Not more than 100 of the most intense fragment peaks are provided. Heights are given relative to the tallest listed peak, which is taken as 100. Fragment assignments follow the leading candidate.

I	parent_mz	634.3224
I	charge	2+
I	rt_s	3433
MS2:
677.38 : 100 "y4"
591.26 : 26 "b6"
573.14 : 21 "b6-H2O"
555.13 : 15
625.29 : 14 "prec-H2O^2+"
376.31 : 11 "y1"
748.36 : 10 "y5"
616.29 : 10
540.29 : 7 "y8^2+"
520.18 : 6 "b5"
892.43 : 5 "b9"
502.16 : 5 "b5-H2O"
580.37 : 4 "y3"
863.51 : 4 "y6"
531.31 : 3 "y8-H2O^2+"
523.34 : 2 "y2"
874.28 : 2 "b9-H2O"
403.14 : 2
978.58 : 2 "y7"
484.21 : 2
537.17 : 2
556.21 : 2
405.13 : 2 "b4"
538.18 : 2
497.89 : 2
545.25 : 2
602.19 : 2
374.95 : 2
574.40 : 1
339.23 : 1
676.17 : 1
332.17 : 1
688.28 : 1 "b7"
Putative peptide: TSTDDAPGFK[TMT6plex]
Confidence: firm
Runners-up: none
Modified residues: a TMT 6/10/11-plex tag on K10
Chemical formula: C52[13C]4H87N12[15N]O20
Mass error: +0.6 ppm
Matched intensity: 83%
Backbone bonds with an ion: 8 of 9
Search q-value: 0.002
Source protein: Protein transport protein Sec61 subunit beta (PAPYR_7685, A0ABQ8UJI8)
Organism: Paratrimastix pyriformis
Residues whose order the peaks leave open: T1-S2

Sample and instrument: Taxon: Paratrimastix pyriformis. The sample: material: cells; tmt channels: differential centrifugation subcellular fractions (LOPIT). Peptides were generated by digestion with trypsin. Mass spectrometer: Orbitrap Fusion. Fragmentation method: CID. Fragment tolerance: 0.5 m/z.